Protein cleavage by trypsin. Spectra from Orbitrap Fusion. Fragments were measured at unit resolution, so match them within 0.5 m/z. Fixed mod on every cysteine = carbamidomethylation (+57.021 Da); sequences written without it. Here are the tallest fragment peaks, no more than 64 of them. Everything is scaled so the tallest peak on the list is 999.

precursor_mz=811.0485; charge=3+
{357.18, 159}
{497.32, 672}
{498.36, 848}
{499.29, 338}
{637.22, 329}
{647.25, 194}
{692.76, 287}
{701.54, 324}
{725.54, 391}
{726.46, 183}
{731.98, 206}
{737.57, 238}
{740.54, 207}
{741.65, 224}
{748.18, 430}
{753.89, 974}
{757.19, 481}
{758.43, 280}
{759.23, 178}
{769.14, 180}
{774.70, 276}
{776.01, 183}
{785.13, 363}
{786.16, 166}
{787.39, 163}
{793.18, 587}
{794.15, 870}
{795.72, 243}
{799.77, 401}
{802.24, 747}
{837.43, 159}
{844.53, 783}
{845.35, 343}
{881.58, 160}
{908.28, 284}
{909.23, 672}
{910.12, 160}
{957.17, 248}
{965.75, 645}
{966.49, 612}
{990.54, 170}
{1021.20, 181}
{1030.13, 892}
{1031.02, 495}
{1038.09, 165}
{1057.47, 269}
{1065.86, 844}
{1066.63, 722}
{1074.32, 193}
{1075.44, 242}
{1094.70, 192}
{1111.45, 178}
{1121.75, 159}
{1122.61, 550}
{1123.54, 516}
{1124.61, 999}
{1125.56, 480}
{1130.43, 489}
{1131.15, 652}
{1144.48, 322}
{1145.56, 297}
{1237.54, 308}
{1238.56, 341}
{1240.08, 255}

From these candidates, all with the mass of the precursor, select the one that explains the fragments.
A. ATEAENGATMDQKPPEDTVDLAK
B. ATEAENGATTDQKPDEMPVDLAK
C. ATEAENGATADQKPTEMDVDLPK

ATEAENGATADQKPTEMDVDLPK, choice C.

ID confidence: almost certain
Assigned peaks: y21³⁺ (753.89) | y19²⁺ (1030.13) | y14²⁺ (794.15) | y20²⁺ (1065.86) | y15²⁺ (844.53) | y18²⁺ (965.75) | y21²⁺ (1130.43) | y11²⁺ (637.22) | y10 (1144.48) | b14²⁺ (692.76) | y17²⁺ (908.28) | b21²⁺ (1094.70) | y19-H2O²⁺ (1021.20) | b20²⁺ (1038.09) | y3 (357.18)